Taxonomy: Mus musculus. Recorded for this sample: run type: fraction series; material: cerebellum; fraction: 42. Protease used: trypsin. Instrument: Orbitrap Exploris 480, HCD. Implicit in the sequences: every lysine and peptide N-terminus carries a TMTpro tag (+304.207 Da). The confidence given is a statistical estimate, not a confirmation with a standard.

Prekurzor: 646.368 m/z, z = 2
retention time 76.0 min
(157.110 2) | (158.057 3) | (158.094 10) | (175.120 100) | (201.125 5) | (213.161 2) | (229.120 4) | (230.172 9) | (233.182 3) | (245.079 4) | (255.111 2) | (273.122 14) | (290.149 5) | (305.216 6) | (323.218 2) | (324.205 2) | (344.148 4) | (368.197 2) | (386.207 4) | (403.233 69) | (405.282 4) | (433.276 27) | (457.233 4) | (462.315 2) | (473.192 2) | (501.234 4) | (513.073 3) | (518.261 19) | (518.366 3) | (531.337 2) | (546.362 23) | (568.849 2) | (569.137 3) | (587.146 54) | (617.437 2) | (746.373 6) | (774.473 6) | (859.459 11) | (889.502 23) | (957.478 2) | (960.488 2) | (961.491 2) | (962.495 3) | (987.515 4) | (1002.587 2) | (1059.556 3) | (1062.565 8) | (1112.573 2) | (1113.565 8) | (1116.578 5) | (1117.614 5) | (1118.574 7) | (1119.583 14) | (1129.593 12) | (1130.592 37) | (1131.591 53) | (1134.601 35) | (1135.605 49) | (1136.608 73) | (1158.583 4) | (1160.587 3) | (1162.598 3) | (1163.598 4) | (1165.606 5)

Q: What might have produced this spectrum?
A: QLVEDLDR [99%]

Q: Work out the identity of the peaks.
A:
y1: 175.120
y2: 290.149
y3: 403.233
y4: 518.261
y6: 746.373
y7: 859.459
b1: 433.276
b2: 546.362
b4: 774.473
b5: 889.502
b6: 1002.587
b7: 1117.614
y1-H2O: 157.110
y1-NH3: 158.094
y2-NH3: 273.122
y3-NH3: 386.207
y4-NH3: 501.234
a1: 405.282
a2: 518.366
a3: 617.437
internal-VE-CO: 201.125
internal-LV: 213.161
internal-VE: 229.120
internal-ED: 245.079
internal-VED: 344.148
internal-LVED: 457.233
internal-EDLD: 473.192
tag ion: 305.216

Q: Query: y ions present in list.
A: y1, y2, y3, y4, y6 and y7.

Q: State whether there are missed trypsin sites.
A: Missed cleavages: none.

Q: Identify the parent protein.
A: Fibroblast growth factor receptor 3 (Fgfr3, Q61851), residues 738 to 745; the same sequence is also encoded elsewhere (other genes: 2).

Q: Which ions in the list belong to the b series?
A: b1, b2, b4, b5, b6 and b7.